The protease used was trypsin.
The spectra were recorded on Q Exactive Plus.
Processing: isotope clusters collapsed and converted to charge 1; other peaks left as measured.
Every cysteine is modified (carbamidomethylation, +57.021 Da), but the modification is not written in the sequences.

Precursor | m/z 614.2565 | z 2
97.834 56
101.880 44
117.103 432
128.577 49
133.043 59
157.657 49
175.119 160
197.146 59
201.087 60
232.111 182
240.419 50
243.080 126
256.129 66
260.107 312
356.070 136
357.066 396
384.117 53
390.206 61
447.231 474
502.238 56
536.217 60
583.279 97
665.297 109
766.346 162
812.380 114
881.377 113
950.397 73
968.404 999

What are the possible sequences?
VCSDTW(diox)GGSAR
Confidence: 0.90

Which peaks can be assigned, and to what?
175.119,y1
390.206,y4
447.231,y5
665.297,y6
766.346,y7
881.377,y8
968.404,y9
260.107,b2
950.397,y9-H2O
232.111,a2
133.043,C(cam) immonium